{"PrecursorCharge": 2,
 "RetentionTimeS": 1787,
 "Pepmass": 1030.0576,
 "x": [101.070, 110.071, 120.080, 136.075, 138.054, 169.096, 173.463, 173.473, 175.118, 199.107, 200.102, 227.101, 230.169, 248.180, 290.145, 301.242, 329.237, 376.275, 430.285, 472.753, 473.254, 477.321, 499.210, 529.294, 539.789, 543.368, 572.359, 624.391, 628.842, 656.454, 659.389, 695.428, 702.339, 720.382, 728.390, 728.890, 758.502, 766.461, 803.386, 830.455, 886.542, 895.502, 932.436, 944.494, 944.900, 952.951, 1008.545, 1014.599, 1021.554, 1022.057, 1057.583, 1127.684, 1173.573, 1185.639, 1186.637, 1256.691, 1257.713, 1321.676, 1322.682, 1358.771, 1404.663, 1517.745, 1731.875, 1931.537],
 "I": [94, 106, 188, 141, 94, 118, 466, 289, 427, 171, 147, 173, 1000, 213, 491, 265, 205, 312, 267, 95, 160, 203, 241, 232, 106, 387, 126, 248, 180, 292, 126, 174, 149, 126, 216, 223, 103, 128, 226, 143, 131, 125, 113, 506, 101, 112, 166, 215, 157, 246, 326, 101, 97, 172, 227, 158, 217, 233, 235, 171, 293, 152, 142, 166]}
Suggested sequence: [TMT6plex]-VTLITEQLETPSLDDR [almost certain, 99%]
Precursor error: -2.0 ppm
Matched intensity: 33%
Protein: Ubiquitin carboxyl-terminal hydrolase-like protein (CTHT_0026420, G0S6J3)
Species: Chaetomium thermophilum
Neutral mass: 2058.101 Da
Stretches of unproven order: T5-E6, P11-D14
Annotation:
| m/z | ion |
|---|---|
| 101.070 | imm. Q |
| 175.118 | y1 |
| 230.169 | whole tag |
| 290.145 | y2 |
| 301.242 | a1 |
| 329.237 | b1 |
| 430.285 | b2 |
| 543.368 | b3 |
| 656.454 | b4 |
| 702.339 | y6 |
| 803.386 | y7 |
| 886.542 | b6 |
| 932.436 | y8 |
| 1014.599 | b7 |
| 1127.684 | b8 |
| 1173.573 | y10 |

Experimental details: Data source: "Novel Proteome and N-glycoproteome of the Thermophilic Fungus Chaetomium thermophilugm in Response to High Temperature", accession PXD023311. The specimen is from Thermochaetoides thermophila. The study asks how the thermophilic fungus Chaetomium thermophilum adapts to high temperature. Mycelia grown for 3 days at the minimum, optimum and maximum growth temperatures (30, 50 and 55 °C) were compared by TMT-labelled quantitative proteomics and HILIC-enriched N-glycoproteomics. Sample details: strain: CGMCC 3.17990; material: mycelium; medium: CCM medium; time: 3 days growth; temperature: 30, 50 and 55 °C mixed in one TMT set; fraction: 11. The proteins had been digested by trypsin. Instrument: Q Exactive Plus, HCD.